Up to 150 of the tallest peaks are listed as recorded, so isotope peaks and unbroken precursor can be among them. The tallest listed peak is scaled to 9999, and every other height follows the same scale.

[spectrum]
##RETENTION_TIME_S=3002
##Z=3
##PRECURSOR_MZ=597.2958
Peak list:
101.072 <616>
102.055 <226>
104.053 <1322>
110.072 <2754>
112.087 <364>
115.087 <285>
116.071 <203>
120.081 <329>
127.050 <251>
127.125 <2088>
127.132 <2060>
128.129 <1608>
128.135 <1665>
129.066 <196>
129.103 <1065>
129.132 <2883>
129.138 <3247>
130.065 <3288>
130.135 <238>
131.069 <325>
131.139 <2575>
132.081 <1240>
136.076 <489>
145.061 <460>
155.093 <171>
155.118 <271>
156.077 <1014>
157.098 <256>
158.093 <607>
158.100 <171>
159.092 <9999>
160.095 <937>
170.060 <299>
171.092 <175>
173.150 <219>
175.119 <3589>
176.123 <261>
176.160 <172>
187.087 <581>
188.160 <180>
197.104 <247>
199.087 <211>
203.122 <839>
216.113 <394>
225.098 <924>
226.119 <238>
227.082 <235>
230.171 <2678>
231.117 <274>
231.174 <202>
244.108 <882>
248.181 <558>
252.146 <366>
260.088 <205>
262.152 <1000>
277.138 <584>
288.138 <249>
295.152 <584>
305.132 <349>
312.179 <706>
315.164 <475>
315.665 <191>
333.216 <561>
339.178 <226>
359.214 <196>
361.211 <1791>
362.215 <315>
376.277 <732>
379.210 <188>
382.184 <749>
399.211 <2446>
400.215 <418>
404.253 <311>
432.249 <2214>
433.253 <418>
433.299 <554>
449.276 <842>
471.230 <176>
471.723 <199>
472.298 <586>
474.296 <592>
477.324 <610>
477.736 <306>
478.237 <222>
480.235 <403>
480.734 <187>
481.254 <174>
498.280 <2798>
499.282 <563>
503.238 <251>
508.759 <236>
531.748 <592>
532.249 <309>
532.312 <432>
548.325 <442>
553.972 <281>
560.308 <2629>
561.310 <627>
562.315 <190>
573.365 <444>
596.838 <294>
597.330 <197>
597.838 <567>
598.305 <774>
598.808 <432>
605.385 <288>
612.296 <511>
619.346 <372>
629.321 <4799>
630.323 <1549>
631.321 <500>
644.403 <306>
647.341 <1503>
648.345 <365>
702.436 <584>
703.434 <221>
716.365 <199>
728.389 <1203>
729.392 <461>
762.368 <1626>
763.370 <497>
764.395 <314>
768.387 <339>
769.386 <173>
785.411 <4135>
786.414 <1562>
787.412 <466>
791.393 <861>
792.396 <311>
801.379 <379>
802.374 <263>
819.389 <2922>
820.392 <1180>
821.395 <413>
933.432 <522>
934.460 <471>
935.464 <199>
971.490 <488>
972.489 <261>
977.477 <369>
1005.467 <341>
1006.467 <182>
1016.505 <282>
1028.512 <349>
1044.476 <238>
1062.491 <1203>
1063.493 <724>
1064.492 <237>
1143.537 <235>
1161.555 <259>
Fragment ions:
m/z 101.072: imm Q
m/z 104.053: imm M
m/z 110.072: imm H
m/z 112.087: imm R-NH3
m/z 127.125: reporter ion
m/z 127.132: reporter ion
m/z 128.129: reporter ion
m/z 128.135: reporter ion
m/z 129.103: GV-CO internal
m/z 129.132: reporter ion
m/z 129.138: reporter ion
m/z 130.135: reporter ion
m/z 131.139: reporter ion
m/z 157.098: GV internal
m/z 158.093: y1-NH3+
m/z 159.092: imm W
m/z 160.095: imm W M+1
m/z 175.119: y1+
m/z 176.123: y1+ M+1
m/z 197.104: SH-CO internal
m/z 203.122: VM-CO internal
m/z 216.113: GW-CO internal
m/z 225.098: SH internal
m/z 230.171: cleaved tag
m/z 231.117: VM internal
m/z 231.174: cleaved tag M+1
m/z 244.108: GW internal
m/z 260.088: SN(deam)G internal
m/z 288.138: GVM internal
m/z 295.152: y2-NH3+
m/z 312.179: y2+
m/z 315.164: y5++
m/z 315.665: y5++ M+1
m/z 333.216: a1+
m/z 361.211: b1+
m/z 362.215: b1+ M+1
m/z 382.184: y3-NH3+
m/z 399.211: y3+
m/z 400.215: y3+ M+1
m/z 404.253: a2+
m/z 432.249: b2+
m/z 433.253: b2+ M+1
m/z 477.736: y8-NH3++
m/z 478.237: y8-NH3++ M+1
m/z 481.254: y4-NH3+
m/z 498.280: y4+
m/z 499.282: y4+ M+1
m/z 532.312: a3+
m/z 560.308: b3+
m/z 561.310: b3+ M+1
m/z 562.315: b3+ M+2
m/z 612.296: y5-NH3+
m/z 619.346: a4+
m/z 629.321: y5+
m/z 630.323: y5+ M+1
m/z 631.321: y5+ M+2
m/z 647.341: b4+
m/z 648.345: b4+ M+1
m/z 728.389: y6+
m/z 729.392: y6+ M+1
m/z 762.368: b5+
m/z 763.370: b5+ M+1
m/z 768.387: y7-NH3+
m/z 769.386: y7-NH3+ M+1
m/z 785.411: y7+
m/z 786.414: y7+ M+1
m/z 787.412: y7+ M+2
m/z 791.393: a6+
m/z 792.396: a6+ M+1
m/z 801.379: b6-H2O+
m/z 819.389: b6+
m/z 820.392: b6+ M+1
m/z 821.395: b6+ M+2
m/z 971.490: y8+
m/z 972.489: y8+ M+1
m/z 977.477: a7+
m/z 1005.467: b7+
m/z 1006.467: b7+ M+1
m/z 1028.512: y9+
m/z 1044.476: b8-H2O+
m/z 1062.491: b8+
m/z 1063.493: b8+ M+1
m/z 1064.492: b8+ M+2
m/z 1143.537: y10+
m/z 1161.555: b9+
Candidate: (tmt)-MAQSN(deam)GWGVMVSHR
Chance of being right: 99%
PTMs: a TMT 6/10/11-plex tag on the N-terminus and deamidation on N5
Chemical formula: C73[13C]4H121N22[15N]O22S2
Calculated mass: 1788.8602 Da
Precursor mass error: +3.0 ppm
Backbone bonds with an ion: 13 of 13
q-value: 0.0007
Protein: phosphopyruvate hydratase (ENO1, A0A669E8K2)
Protein positions: 378-391
Species: Oreochromis niloticus
Neutral mass: 1788.866 Da

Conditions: The sample originates from Oreochromis niloticus niloticus. The peptides result from digestion with trypsin. Spectra were acquired by HCD fragmentation; the instrument was Q Exactive.